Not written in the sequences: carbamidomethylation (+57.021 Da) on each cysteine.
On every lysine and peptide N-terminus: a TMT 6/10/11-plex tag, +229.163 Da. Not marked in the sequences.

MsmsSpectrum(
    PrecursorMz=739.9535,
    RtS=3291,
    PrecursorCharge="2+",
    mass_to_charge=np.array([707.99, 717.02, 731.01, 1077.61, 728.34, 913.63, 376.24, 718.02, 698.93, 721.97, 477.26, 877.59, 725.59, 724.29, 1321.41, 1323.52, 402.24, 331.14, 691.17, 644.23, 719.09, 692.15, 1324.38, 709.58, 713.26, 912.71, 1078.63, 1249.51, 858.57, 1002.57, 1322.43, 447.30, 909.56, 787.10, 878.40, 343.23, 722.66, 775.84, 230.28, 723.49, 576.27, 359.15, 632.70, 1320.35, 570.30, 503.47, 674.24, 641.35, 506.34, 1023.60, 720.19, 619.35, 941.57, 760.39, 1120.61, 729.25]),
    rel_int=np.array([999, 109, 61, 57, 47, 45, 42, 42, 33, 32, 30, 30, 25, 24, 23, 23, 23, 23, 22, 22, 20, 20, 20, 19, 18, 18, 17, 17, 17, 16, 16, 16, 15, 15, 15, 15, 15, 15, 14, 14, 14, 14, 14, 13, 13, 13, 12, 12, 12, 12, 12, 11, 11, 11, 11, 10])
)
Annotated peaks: 376.24 -> y1 +K, 477.26 -> y2 +T, 1077.61 -> y8, 331.14 -> b1 +T, 402.24 -> b2 +A, 1002.57 -> b8, 731.01 -> p-18(2+), 1078.63 -> y8 M+1
Candidate peptides:
- TAPAGYLVTK: 90%
Mods: only the fixed ones
Calculated mass: 1477.8910 Da
Intensity explained: 12%
Backbone bonds with an ion: 4 of 9

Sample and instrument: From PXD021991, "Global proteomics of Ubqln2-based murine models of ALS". Organisms in this study: Homo sapiens and Mus musculus. The protease here was trypsin. These are CID spectra. Expect fragment mass errors of up to 0.5 m/z.